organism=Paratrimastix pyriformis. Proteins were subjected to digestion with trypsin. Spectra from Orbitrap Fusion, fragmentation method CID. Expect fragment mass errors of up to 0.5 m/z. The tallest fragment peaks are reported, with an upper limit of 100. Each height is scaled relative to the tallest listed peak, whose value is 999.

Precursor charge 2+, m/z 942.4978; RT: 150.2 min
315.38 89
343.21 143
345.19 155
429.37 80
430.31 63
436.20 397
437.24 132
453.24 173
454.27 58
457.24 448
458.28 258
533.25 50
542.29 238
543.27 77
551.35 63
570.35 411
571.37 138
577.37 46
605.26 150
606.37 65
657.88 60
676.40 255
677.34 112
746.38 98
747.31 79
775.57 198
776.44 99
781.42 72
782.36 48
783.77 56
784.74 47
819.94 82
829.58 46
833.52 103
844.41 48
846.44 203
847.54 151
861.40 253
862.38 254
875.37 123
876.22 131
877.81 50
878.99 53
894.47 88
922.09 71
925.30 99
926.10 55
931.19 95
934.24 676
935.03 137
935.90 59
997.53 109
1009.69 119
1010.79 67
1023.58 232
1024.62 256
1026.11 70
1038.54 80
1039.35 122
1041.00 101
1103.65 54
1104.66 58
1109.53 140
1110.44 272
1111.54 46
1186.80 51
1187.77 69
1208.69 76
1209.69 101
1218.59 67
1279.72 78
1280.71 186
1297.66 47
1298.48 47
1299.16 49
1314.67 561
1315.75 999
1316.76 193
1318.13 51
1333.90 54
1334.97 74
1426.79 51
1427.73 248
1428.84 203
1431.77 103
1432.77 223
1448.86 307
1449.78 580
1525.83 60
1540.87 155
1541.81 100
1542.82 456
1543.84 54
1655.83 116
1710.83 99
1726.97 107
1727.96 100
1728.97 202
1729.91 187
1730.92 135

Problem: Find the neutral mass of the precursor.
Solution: Multiplying (m/z − 1.00728) by 2 gives a neutral mass of 1882.981 Da.

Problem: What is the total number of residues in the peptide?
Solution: 13 residues long.

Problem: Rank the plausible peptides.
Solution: [+229.1629]-LNLPNLEYFDFNR [high]

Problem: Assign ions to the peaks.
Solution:
a1	315.38
b1	343.21
a2	429.37
y3	436.20
y3 13C	437.24
b2	457.24
y4-H2O	533.25
a3	542.29
y4	551.35
b3	570.35
b3 13C	571.37
y10^2+	657.88
b5	781.42
y6-NH3	844.41
y6	861.40
b6	894.47
b7	1023.58
y8	1103.65
b8	1186.80
y10-NH3	1297.66
y10-NH3 13C	1298.48
y10	1314.67
b9-H2O	1315.75
b9-H2O 13C	1316.76
y11	1427.73
y11 13C	1428.84
b10-NH3	1431.77
b10	1448.86